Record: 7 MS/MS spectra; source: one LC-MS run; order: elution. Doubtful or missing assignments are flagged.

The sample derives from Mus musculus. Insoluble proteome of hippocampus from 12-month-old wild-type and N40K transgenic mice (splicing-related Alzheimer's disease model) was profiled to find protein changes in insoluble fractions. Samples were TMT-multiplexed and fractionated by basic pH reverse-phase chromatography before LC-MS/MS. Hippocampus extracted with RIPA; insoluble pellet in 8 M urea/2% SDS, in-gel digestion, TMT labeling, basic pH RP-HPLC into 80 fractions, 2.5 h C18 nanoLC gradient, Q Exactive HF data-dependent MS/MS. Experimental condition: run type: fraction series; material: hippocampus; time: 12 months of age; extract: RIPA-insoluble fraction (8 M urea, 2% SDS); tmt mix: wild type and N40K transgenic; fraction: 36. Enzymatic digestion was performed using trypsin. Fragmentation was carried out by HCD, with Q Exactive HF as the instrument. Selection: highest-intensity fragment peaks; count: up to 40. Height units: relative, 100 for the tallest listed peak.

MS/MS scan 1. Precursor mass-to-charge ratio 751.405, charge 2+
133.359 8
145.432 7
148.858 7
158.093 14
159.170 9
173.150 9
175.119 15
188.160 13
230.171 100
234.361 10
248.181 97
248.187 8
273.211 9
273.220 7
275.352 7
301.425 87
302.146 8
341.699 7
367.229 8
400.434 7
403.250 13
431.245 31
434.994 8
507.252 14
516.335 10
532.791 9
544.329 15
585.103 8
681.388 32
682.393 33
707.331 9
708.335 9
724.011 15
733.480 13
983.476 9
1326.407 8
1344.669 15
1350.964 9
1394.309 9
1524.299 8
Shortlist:
1. (tmt)-SNLHIAESTSGR as its M+1 isotope, 99%
Mods: a TMT 6/10/11-plex tag on the N-terminus; Elemental formula: C59[13C]4H106N19[15N]O22; Cleavages seen: 6 of 11; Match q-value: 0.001; Species: Mus musculus; Residues whose order the peaks leave open: S1-N2, A6-E7, S8-G11
Ions assigned:
133.359 8 ?
145.432 7 ?
148.858 7 ?
158.093 14 y1-NH3
159.170 9 ?
173.150 9 ?
175.119 15 y1
188.160 13 ?
230.171 100 intact tag
234.361 10 ?
248.181 97 ?
248.187 8 ?
273.211 9 ?
273.220 7 ?
275.352 7 ?
301.425 87 ?
302.146 8 y3-NH3
341.699 7 ?
367.229 8 ?
400.434 7 ?
403.250 13 a2
431.245 31 b2
434.994 8 ?
507.252 14 y5
516.335 10 a3
532.791 9 ?
544.329 15 b3
585.103 8 ?
681.388 32 b4
682.393 33 b4 M+1
707.331 9 y7
708.335 9 y7 M+1
724.011 15 ?
733.480 13 ?
983.476 9 ?
1326.407 8 ?
1344.669 15 ?
1350.964 9 ?
1394.309 9 ?
1524.299 8 ?

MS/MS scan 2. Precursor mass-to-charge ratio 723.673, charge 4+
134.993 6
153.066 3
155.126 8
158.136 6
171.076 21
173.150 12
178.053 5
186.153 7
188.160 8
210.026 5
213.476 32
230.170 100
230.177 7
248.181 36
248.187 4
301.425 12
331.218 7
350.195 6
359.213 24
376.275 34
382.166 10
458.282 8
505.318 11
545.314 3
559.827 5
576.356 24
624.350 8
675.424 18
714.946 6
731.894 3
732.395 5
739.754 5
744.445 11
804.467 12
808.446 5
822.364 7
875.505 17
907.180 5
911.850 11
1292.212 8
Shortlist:
1. (tmt)-EVSSK(tmt)EEQSPVK(tmt)AEVAEK(tmt) as its M+1 isotope, 99%
Mods: a TMT 6/10/11-plex tag on the N-terminus, a TMT 6/10/11-plex tag on K5, a TMT 6/10/11-plex tag on K12 and a TMT 6/10/11-plex tag on K18; Elemental formula: C115[13C]16H220N26[15N]4O41; Cleavages seen: 12 of 17; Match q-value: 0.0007; Species: Mus musculus; Residues whose order the peaks leave open: S4-E6, Q8-S9, P10-K12
Ions assigned:
134.993 6 ?
153.066 3 ?
155.126 8 ?
158.136 6 ?
171.076 21 ?
173.150 12 ?
178.053 5 ?
186.153 7 ?
188.160 8 ?
210.026 5 ?
213.476 32 ?
230.170 100 intact tag
230.177 7 ?
248.181 36 ?
248.187 4 ?
301.425 12 ?
331.218 7 a1
350.195 6 ?
359.213 24 b1
376.275 34 y1
382.166 10 ?
458.282 8 b2
505.318 11 y2
545.314 3 b3
559.827 5 b6++
576.356 24 y3
624.350 8 b7++
675.424 18 y4
714.946 6 y9++
731.894 3 b9++
732.395 5 b9++ M+1
739.754 5 ?
744.445 11 ?
804.467 12 y5
808.446 5 ?
822.364 7 ?
875.505 17 y6
907.180 5 ?
911.850 11 ?
1292.212 8 ?

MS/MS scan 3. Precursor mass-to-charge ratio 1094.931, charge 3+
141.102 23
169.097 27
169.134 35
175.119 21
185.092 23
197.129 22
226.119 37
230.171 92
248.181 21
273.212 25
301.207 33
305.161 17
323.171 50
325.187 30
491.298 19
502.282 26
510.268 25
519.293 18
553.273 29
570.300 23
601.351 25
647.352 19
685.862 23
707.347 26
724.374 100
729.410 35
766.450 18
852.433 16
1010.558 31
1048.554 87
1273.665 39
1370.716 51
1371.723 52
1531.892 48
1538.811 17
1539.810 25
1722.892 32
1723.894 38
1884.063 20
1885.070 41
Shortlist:
1. (tmt)-ANSVQAARPAPAPVPSPAPPQPVQPGPPGGSR as its M+1 isotope, 90%
Mods: a TMT 6/10/11-plex tag on the N-terminus; Elemental formula: C142[13C]4H234N43[15N]O42; Cleavages seen: 13 of 31; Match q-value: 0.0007; Species: Mus musculus; Residues whose order the peaks leave open: N2-S3, A6-V14, P15-S16, P17-A18, P20-Q21, P22-V23, P25-G26, P27-S31
Ions assigned:
141.102 23 int PA-CO
169.097 27 int PA
169.134 35 int PV-CO
175.119 21 y1
185.092 23 int PS
197.129 22 int PV
226.119 37 int PQ
230.171 92 intact tag
248.181 21 ?
273.212 25 a1
301.207 33 b1
305.161 17 y7-H2O++
323.171 50 int PPQ
325.187 30 int QPV
491.298 19 ?
502.282 26 b3
510.268 25 ?
519.293 18 int PPQPV
553.273 29 y6-NH3
570.300 23 y6
601.351 25 b4
647.352 19 int PPQPVQ
685.862 23 y14++
707.347 26 y8-NH3
724.374 100 y8
729.410 35 b5
766.450 18 ?
852.433 16 y9
1010.558 31 b8-NH3
1048.554 87 y11
1273.665 39 y13
1370.716 51 y14
1371.723 52 y14 M+1
1531.892 48 ?
1538.811 17 y16
1539.810 25 y16 M+1
1722.892 32 y18
1723.894 38 y18 M+1
1884.063 20 ?
1885.070 41 ?

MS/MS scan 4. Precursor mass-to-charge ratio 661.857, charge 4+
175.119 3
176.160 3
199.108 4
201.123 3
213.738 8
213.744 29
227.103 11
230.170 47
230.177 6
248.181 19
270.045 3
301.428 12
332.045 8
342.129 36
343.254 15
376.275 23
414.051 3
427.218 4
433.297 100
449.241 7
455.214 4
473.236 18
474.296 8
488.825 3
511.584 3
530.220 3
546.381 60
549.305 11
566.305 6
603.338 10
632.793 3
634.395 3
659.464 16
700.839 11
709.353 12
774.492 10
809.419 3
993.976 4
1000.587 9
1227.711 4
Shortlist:
1. (tmt)-LMEREEREN(deam)NLPEDILGK(tmt), 55%
2. (tmt)-LMER(cit)EERENNLPEDILGK(tmt), 25%
3. (tmt)-LMEREER(cit)ENNLPEDILGK(tmt), 10%
Positional isomers that this scan does not fully resolve.
Species: Mus musculus
Ions assigned for the first candidate:
175.119 3 ?
176.160 3 ?
199.108 4 int PE-CO
201.123 3 ?
213.738 8 ?
213.744 29 ?
227.103 11 int PE
230.170 47 intact tag
230.177 6 ?
248.181 19 ?
270.045 3 ?
301.428 12 ?
332.045 8 ?
342.129 36 int PED
343.254 15 b1
376.275 23 y1
414.051 3 ?
427.218 4 ?
433.297 100 y2
449.241 7 ?
455.214 4 int LPED
473.236 18 b9+++
474.296 8 b2
488.825 3 ?
511.584 3 ?
530.220 3 int EREN(deam)
546.381 60 y3
549.305 11 ?
566.305 6 ?
603.338 10 b3
632.793 3 ?
634.395 3 ?
659.464 16 y4
700.839 11 b9-NH3++
709.353 12 b9++
774.492 10 y5
809.419 3 ?
993.976 4 ?
1000.587 9 y7
1227.711 4 y9

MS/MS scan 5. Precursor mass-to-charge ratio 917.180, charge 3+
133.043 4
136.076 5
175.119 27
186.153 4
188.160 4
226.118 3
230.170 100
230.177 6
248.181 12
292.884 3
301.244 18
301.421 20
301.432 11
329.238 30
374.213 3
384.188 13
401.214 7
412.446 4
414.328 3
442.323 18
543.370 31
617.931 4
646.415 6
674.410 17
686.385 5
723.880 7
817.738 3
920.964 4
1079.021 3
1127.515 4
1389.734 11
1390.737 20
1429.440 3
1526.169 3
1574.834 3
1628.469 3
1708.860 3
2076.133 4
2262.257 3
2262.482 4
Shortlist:
1. (tmt)-VLTMPAC(cam)K(tmt)PQLTYTATLPER as its M+1 isotope, 90%
Mods: a TMT 6/10/11-plex tag on the N-terminus, carbamidomethylation on C7 and a TMT 6/10/11-plex tag on K8; Elemental formula: C117[13C]8H208N28[15N]2O34S2; Cleavages seen: 8 of 19; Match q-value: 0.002; Species: Mus musculus; Residues whose order the peaks leave open: P5-K8, P9-T14, A15-L17, P18-E19
Ions assigned:
133.043 4 immonium C(cam)
136.076 5 immonium Y
175.119 27 y1
186.153 4 ?
188.160 4 ?
226.118 3 int PQ
230.170 100 intact tag
230.177 6 ?
248.181 12 ?
292.884 3 ?
301.244 18 a1
301.421 20 ?
301.432 11 ?
329.238 30 b1
374.213 3 ?
384.188 13 y3-NH3
401.214 7 y3
412.446 4 ?
414.328 3 a2
442.323 18 b2
543.370 31 b3
617.931 4 ?
646.415 6 a4
674.410 17 b4
686.385 5 y6
723.880 7 ?
817.738 3 ?
920.964 4 ?
1079.021 3 ?
1127.515 4 ?
1389.734 11 y12
1390.737 20 y12 M+1
1429.440 3 ?
1526.169 3 ?
1574.834 3 ?
1628.469 3 ?
1708.860 3 ?
2076.133 4 ?
2262.257 3 ?
2262.482 4 ?

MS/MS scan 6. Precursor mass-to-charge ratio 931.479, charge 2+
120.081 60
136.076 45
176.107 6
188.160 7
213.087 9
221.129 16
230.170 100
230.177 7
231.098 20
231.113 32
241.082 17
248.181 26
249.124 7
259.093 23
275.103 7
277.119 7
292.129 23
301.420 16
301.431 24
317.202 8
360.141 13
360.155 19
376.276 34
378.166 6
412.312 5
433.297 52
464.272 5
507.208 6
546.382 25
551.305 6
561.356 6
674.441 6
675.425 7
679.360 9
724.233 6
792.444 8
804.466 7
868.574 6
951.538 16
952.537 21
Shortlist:
1. FTEEYQLFEELGK(tmt), 99%
Mods: a TMT 6/10/11-plex tag on K13; Elemental formula: C84[13C]4H129N16[15N]O27; Cleavages seen: 9 of 12; Species: Mus musculus; Residues whose order the peaks leave open: F1-T2, Y5-L7
Ions assigned:
120.081 60 immonium F
136.076 45 immonium Y
176.107 6 ?
188.160 7 ?
213.087 9 int TE-H2O
221.129 16 a2
230.170 100 intact tag
230.177 7 ?
231.098 20 int TE
231.113 32 b2-H2O
241.082 17 int EE-H2O
248.181 26 ?
249.124 7 b2
259.093 23 int EE
275.103 7 ?
277.119 7 int FE
292.129 23 int YQ
301.420 16 ?
301.431 24 ?
317.202 8 ?
360.141 13 int TEE
360.155 19 b3-H2O
376.276 34 y1
378.166 6 b3
412.312 5 ?
433.297 52 y2
464.272 5 ?
507.208 6 b4
546.382 25 y3
551.305 6 ?
561.356 6 ?
674.441 6 ?
675.425 7 y4
679.360 9 ?
724.233 6 ?
792.444 8 ?
804.466 7 y5
868.574 6 ?
951.538 16 y6
952.537 21 ?

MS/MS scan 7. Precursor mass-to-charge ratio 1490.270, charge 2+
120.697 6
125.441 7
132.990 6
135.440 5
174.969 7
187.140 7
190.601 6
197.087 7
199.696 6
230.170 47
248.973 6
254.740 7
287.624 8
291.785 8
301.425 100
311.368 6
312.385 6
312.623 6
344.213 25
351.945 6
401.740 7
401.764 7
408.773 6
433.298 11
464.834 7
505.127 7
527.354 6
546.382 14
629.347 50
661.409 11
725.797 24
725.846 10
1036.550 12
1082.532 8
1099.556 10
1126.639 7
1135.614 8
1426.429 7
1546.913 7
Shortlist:
1. (tmt)-NIGDINQDGYPDIAVGAPYDDLGK(tmt) as its M+1 isotope, 90%
Mods: a TMT 6/10/11-plex tag on the N-terminus and a TMT 6/10/11-plex tag on K24; Elemental formula: C126[13C]8H206N30[15N]2O44; Cleavages seen: 7 of 23; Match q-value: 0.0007; Species: Mus musculus; Residues whose order the peaks leave open: I2-D4, I5-D8, G9-A17, P18-D20, G23-K24
Ions assigned:
120.697 6 ?
125.441 7 ?
132.990 6 ?
135.440 5 ?
174.969 7 ?
187.140 7 ?
190.601 6 ?
197.087 7 ?
199.696 6 ?
230.170 47 intact tag
248.973 6 ?
254.740 7 ?
287.624 8 ?
291.785 8 ?
301.425 100 ?
311.368 6 ?
312.385 6 ?
312.623 6 ?
344.213 25 b1
351.945 6 ?
401.740 7 ?
401.764 7 ?
408.773 6 ?
433.298 11 y2
464.834 7 ?
505.127 7 ?
527.354 6 ?
546.382 14 y3
629.347 50 b4
661.409 11 y4
725.797 24 ?
725.846 10 ?
1036.550 12 y7
1082.532 8 b8-NH3
1099.556 10 b8
1126.639 7 ?
1135.614 8 ?
1426.429 7 ?
1546.913 7 ?